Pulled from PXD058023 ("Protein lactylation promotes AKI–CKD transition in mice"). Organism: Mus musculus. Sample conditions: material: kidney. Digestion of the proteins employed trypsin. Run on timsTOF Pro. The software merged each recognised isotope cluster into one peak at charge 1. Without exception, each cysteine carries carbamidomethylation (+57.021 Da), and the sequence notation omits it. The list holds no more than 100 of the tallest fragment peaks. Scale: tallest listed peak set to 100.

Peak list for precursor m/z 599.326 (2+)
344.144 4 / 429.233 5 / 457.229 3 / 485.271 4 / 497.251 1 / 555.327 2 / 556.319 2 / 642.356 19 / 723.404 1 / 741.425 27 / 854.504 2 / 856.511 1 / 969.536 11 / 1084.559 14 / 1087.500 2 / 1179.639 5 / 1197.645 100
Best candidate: IDDIVSGHK[hydroxyisobutyryl]K (85%)
Backbone bonds with an ion: 6 of 9; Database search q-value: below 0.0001; Protein match: T-complex protein 1 subunit gamma (Cct3, P80318); Position in protein: 519-528; Organism: Mus musculus; Residues whose order the peaks leave open: G7-K10
Peak annotations:
ion	m/z
parent	1197.645
y6	741.425
y5	642.356
y9	1084.559
y8	969.536
a4	429.233
y8^2	485.271
b3	344.144
b4	457.229
y4	555.327
y7	854.504